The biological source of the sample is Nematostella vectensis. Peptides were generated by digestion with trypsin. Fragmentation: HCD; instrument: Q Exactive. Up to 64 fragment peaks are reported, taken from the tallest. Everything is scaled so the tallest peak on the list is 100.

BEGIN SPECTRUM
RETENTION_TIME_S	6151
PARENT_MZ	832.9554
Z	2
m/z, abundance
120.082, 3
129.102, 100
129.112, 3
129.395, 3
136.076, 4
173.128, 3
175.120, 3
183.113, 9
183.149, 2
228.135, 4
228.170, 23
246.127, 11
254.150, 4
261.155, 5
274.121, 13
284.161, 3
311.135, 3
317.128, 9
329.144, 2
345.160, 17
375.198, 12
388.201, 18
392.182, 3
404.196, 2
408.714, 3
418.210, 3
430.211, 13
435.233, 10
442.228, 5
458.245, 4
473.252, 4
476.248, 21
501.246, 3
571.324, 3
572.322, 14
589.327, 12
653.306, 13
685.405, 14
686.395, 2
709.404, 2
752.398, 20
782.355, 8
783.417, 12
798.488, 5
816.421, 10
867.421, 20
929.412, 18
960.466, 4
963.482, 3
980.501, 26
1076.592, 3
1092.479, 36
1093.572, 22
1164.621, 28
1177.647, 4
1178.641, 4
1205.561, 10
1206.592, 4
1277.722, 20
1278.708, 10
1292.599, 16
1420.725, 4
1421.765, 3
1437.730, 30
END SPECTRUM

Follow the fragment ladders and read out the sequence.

The precursor has m/z 832.9554 and charge 2+, which gives a neutral mass of 1663.896 Da.

In the y series, reading runs from the C-terminus and begins at water plus a proton (19.018):
y2 261.155: +242.137 = a gap (could be E + L/I, or K + N, in either order)
y3 375.198: +114.043 = N
y4 476.248: +101.050 = T
y5 589.327: +113.079 = L/I
y6 752.398: +163.071 = Y
y7 867.421: +115.023 = D
y8 980.501: +113.080 = L/I
y9 1093.572: +113.071 = L/I
y10 1164.621: +71.049 = A
y11 1277.722: +113.101 = L/I
From the last y ion to the intact peptide (MH+): 387.18 = a stretch that the mass alone does not identify

Start at 1.007 (a proton) and follow the b series from the N-terminus:
b2 228.170: +227.163 = a gap (could be K + V, in either order)
b3 388.201: +160.031 = C(+57.02)
b5 572.322: +184.121 = a gap (could be A + L/I, in either order)
b6 685.405: +113.083 = L/I
b7 798.488: +113.083 = L/I
b9 1076.592: +278.104 = a gap (could be D + Y, or F + M, in either order)

The steps fix (227.163 Da)C(cam)LALLDYLTN(242.137 Da), where a mass stands for residues that they leave open. Each L may be isoleucine.

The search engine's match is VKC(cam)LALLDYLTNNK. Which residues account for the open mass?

The gap of 227.163 is VK, calculated 227.163.
The gap of 242.137 is NK, calculated 242.138.
The whole peptide comes to 1663.897 Da, against 1663.896 measured.

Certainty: 99%
Peaks accounted for: 129.102 is y1-H2O, 1437.730 is y12, 1164.621 is y10, 980.501 is y8, 228.170 is b2, 1093.572 is y9, 476.248 is y4, 752.398 is y6, 867.421 is y7, 1277.722 is y11, 388.201 is b3, 345.160 is int. C(cam)LA, 685.405 is b6, 572.322 is b5, 274.121 is int. C(cam)L, 589.327 is y5, 375.198 is y3, 783.417 is y13(2+), 246.127 is int. C(cam)L-CO, 798.488 is b7, 261.155 is y2, 473.252 is int. KC(cam)LA, 458.245 is int. C(cam)LAL, 136.076 is immonium Y, 1420.725 is y12-NH3, 571.324 is y5-H2O, 1076.592 is b9, 963.482 is y8-NH3, 392.182 is int. LDY